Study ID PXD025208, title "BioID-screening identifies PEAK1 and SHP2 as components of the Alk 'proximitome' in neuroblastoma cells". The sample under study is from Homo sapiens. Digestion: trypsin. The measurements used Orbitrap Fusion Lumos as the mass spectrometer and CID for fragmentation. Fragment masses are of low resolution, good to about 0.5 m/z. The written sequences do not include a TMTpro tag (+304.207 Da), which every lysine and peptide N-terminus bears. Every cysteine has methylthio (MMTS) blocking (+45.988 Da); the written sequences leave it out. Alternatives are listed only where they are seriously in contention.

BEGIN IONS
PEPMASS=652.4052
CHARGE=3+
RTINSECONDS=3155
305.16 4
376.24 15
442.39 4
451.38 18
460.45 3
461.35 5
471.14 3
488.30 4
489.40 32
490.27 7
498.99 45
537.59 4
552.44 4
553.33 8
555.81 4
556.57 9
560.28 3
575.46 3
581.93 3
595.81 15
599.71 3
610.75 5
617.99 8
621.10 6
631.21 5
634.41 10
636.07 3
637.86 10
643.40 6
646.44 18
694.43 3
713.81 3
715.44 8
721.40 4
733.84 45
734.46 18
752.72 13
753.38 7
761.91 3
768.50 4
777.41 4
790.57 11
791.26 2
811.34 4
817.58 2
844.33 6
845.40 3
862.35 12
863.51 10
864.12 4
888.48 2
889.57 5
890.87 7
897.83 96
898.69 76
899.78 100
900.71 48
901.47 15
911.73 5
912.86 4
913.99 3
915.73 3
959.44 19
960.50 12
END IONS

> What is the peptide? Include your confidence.
AIPEEDLKK - very strong

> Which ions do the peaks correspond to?
376.24 (b1) | 451.38 (y1) | 461.35 (a2) | 489.40 (b2) | 490.27 (b2 isotope) | 498.99 (y3++) | 556.57 (y4++) | 621.10 (y5++) | 646.44 (prec-H2O+++) | 715.44 (b4) | 733.84 (y7++) | 752.72 (b8++) | 790.57 (y8++) | 844.33 (b5) | 845.40 (b5 isotope) | 959.44 (b6) | 960.50 (b6 isotope)

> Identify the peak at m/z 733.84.
m/z: 733.84 | Ion: y7++ | Description: the last 7 residues (PEEDLKK), charge 2+

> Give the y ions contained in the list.
y1, y3, y4, y5, y7 and y8.